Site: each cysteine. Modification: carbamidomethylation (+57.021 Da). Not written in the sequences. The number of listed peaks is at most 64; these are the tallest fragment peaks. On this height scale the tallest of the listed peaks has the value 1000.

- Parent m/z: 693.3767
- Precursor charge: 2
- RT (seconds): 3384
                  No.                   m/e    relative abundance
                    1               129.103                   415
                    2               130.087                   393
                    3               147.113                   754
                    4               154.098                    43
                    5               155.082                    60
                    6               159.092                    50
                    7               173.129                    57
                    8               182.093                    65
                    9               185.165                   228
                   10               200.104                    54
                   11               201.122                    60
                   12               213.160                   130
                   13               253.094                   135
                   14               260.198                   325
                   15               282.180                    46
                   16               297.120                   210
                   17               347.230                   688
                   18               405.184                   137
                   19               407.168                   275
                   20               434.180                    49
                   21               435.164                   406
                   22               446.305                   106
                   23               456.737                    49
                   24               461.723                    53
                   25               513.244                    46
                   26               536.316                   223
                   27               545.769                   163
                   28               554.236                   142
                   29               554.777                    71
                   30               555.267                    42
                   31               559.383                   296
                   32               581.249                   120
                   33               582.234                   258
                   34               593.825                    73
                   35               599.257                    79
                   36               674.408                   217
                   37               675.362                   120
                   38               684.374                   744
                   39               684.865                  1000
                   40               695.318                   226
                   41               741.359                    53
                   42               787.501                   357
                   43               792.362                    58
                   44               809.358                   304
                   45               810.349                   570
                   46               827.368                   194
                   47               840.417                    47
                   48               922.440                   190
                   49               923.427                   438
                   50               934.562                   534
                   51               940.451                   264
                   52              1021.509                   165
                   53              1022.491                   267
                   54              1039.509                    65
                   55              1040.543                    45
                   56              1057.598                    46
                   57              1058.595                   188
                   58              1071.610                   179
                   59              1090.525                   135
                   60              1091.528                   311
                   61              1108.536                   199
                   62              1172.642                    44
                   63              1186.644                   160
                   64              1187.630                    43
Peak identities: 147.113 is y1 +K, 260.198 is y2 +L, 347.230 is y3 +S, 446.305 is y4 +V, 559.383 is y5 +L, 674.408 is y6 +D, 787.501 is y7 +I, 934.562 is y8 +F, 1071.610 is y9 +H, 536.316 is y9²⁺, 1186.644 is y10 +D, 593.825 is y10²⁺, 200.104 is b2 +QA, 599.257 is b5 +DHF, 827.368 is b7 +ID, 940.451 is b8 +L, 1039.509 is b9 +V, 129.103 is y1-H2O, 130.087 is y1-NH3, 182.093 is b2-H2O, 297.120 is b3-H2O, 434.180 is b4-H2O, 435.164 is b4-NH3, 581.249 is b5-H2O, 582.234 is b5-NH3, 695.318 is b6-NH3, 809.358 is b7-H2O, 810.349 is b7-NH3, 405.184 is b7-H2O²⁺, 922.440 is b8-H2O, 923.427 is b8-NH3, 461.723 is b8-H2O²⁺, 1021.509 is b9-H2O, 1022.491 is b9-NH3, 1108.536 is b10-H2O, 554.777 is b10-H2O²⁺, 555.267 is b10-NH3²⁺, 684.374 is precursor-H2O²⁺, 684.865 is precursor-NH3²⁺, 173.129 is SL-CO internal, 185.165 is LV-CO internal, 201.122 is SL internal, 213.160 is LV internal, 253.094 is DH internal, 513.244 is DHFI internal
Peptide: QADHFIDLVSLK, probability 99%
Mods: none | Calculated monoisotopic mass: 1384.7351 Da | Error: +2.7 ppm | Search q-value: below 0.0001 | Protein match: NYN domain-containing protein (BruAb1_0666, Q57E93) | Position in protein: 157-168 | Species: Brucella abortus | Stretches of unproven order: Q1-A2

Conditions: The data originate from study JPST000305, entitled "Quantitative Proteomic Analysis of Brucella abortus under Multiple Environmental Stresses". The material is from Brucella abortus. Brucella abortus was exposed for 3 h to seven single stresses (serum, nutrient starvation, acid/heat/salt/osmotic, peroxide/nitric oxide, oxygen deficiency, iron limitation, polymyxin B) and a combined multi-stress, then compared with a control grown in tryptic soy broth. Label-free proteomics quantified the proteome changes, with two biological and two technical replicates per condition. Enzymatic digestion was performed using trypsin. The peptides were measured on Q Exactive.